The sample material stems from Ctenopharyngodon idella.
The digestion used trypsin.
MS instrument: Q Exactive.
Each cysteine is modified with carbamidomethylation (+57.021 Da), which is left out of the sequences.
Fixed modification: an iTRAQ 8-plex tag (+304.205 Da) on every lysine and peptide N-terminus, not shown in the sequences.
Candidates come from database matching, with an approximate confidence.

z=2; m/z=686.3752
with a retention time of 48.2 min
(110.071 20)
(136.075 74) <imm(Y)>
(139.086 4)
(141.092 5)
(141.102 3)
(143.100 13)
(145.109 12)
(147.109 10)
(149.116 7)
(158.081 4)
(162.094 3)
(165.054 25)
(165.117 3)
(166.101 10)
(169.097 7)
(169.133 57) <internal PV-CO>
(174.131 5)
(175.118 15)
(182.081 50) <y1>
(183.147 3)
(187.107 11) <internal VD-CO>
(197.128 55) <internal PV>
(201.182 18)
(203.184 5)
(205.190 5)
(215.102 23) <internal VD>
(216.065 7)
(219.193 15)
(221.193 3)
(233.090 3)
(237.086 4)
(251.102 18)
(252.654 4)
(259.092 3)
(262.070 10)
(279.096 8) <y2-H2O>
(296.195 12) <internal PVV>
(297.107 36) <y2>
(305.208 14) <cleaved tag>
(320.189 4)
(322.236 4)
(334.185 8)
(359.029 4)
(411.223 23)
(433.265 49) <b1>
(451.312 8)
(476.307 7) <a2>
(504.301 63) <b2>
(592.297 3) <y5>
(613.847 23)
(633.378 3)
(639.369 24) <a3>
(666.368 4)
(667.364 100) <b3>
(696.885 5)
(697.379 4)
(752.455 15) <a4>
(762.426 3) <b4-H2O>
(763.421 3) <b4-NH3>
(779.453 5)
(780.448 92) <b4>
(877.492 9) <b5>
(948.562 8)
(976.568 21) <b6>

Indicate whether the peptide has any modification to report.
No.

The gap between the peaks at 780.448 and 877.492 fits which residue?
The gap equals 97.044 and corresponds to proline (P), which has a residue mass of 97.053.

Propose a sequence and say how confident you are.
QAYLPVVDY (confidence 99%)

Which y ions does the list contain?
y1, y2 and y5.